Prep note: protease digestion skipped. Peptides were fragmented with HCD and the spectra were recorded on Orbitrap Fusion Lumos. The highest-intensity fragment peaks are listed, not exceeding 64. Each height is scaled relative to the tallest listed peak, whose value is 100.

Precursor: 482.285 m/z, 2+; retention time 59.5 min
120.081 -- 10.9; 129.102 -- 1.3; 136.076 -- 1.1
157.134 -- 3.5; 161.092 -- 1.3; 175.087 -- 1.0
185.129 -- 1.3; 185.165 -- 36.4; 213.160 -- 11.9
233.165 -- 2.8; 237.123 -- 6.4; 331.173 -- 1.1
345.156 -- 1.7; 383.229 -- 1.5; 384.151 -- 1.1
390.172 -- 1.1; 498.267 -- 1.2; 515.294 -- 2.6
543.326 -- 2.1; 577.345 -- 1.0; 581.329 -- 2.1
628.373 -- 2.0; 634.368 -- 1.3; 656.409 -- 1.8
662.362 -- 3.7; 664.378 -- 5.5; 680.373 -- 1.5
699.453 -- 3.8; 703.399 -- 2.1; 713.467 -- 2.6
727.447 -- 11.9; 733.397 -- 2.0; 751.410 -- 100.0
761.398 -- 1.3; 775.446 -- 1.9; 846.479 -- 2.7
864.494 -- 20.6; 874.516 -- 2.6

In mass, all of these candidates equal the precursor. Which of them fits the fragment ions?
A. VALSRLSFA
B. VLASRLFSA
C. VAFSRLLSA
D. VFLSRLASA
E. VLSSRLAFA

E - VLSSRLAFA. The b and y ion matches total 5 for A, 5 for B, 2 for C, 2 for D and 10 for E.

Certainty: 0.99
Labelled peaks: 751.410 -> y(7); 185.165 -> a(2); 864.494 -> y(8); 727.447 -> b(7); 213.160 -> b(2); 120.081 -> imm(F); 237.123 -> y(2); 664.378 -> y(6); 699.453 -> a(7); 157.134 -> internal-LA-CO; 846.479 -> y(8)-H2O; 874.516 -> b(8); 543.326 -> b(5); 733.397 -> y(7)-H2O; 656.409 -> b(6); 185.129 -> internal-LA; 331.173 -> internal-SSR; 577.345 -> y(5)